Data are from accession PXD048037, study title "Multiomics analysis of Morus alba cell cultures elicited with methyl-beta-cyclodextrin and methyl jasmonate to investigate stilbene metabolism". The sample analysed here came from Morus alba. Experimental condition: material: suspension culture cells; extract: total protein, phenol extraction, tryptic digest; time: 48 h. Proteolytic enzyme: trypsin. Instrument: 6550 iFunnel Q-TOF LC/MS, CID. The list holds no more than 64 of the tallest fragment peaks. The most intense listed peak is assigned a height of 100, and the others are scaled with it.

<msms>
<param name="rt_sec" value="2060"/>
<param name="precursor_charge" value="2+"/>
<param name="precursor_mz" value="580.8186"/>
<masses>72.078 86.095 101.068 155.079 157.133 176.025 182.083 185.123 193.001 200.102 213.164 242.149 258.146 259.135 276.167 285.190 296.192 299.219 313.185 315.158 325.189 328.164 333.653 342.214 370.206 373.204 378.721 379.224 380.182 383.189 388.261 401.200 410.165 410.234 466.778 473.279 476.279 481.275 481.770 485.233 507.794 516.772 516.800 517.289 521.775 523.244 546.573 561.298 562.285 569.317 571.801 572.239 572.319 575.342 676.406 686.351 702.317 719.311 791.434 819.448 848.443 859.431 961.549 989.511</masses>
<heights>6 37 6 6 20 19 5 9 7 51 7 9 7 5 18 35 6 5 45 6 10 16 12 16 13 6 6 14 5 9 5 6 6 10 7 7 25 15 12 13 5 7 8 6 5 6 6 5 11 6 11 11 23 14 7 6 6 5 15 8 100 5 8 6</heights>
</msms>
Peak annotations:
- 276.17: y_2 +TR
- 476.28: y_4 +TV
- 575.34: y_5 +V
- 676.41: y_6 +T
- 791.43: y_7 +D
- 848.44: y_8 +G
- 961.55: y_9 +L
- 481.28: y_9++
- 200.10: b_3 +AGA
- 313.19: b_4 +L
- 370.21: b_5 +G
- 485.23: b_6 +D
- 259.14: y_2-NH3
- 285.19: a_4
- 342.21: a_5
- 571.80: parent-H2O++
- 242.15: internal GAL
- 72.08: Imm-V
- 86.10: Imm-L/I
Top hit: AGALGDTVTVTR
Match confidence: confident
Mass error: +2.5 ppm
Intensity explained: 54%
Cleavages seen: 7 of 11
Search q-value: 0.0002
Residues whose order the peaks leave open: A1-A3, T9-V10, T11-R12